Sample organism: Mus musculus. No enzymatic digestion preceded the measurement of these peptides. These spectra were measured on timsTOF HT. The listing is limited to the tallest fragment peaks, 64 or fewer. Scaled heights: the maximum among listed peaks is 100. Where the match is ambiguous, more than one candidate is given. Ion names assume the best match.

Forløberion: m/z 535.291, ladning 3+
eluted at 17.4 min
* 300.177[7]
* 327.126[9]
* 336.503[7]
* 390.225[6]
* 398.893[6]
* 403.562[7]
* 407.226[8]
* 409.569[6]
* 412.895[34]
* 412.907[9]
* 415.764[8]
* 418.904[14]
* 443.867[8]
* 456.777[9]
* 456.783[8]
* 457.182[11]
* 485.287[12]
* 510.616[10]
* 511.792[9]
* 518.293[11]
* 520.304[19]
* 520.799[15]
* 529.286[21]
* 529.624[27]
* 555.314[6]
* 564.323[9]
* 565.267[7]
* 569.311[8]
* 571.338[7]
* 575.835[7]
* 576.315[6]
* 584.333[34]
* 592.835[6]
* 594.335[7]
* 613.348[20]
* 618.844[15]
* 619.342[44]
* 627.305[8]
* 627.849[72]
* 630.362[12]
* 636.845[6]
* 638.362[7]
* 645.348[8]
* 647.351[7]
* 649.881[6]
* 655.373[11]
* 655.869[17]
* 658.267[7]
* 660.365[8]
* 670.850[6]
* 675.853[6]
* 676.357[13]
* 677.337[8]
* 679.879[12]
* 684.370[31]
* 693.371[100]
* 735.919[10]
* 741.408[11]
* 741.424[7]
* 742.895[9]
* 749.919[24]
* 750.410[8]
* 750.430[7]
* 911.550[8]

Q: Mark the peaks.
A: 565.267 (y5), 660.365 (y12^2+), 485.287 (b4), 613.348 (b5), 741.424 (b6), 911.550 (b8), 520.304 (b9^2+), 584.333 (b10^2+), 627.849 (b11^2+), 693.371 (b12^2+), 749.919 (b13^2+), 511.792 (b9-NH3^2+), 618.844 (b11-H2O^2+), 619.342 (b11-NH3^2+), 684.370 (b12-H2O^2+), 741.408 (b13-NH3^2+), 529.286 (prec-H2O^3+), 529.624 (prec-NH3^3+)

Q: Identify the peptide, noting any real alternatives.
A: RQSLQKAVQQSMLS
Estimated confidence: confident, 99%
Lower-ranked matches: none close

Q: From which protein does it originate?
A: Tax1-binding protein 3 (Tax1bp3, Q9DBG9), residues 111 to 124.

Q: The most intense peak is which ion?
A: The m/z 693.371 peak is b12^2+, meaning the first 12 residues (RQSLQKAVQQSM), charge 2+.

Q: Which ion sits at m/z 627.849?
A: That peak, m/z 627.849, is b11^2+: the first 11 residues (RQSLQKAVQQS), charge 2+.

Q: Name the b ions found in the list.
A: b4, b5, b6, b8, b9, b10, b11, b12 and b13.